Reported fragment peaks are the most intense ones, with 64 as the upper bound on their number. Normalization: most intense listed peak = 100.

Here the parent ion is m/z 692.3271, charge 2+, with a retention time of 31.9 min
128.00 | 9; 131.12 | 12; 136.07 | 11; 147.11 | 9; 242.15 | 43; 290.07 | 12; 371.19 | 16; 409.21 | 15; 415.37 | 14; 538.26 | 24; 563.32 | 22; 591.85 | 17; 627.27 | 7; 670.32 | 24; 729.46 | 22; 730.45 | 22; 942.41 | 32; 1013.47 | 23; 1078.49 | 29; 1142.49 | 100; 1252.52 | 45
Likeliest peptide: LQEAGM[Oxidation]SIEFDK (almost certain, 99%)
Modified residues: oxidation on M6
Chemical formula: C59H94N14O22S
Explained intensity: 53%
Bonds covered: 6 of 11
Stretches of unproven order: L1-Q2, G5-I8, F10-D11
Peak identities: 147.11 y1 | 242.15 b2 | 371.19 b3 | 409.21 y3 | 538.26 y4 | 627.27 y11-NH3²⁺ | 942.41 y8 | 1013.47 y9 | 1142.49 y10

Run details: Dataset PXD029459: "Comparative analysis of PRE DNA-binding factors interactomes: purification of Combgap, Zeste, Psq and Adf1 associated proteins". Species: Drosophila melanogaster. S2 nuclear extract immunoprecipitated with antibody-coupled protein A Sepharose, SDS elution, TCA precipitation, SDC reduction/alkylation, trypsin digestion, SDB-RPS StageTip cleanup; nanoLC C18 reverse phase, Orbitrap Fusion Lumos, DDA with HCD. Digest: trypsin. Which instrument? Orbitrap Fusion Lumos.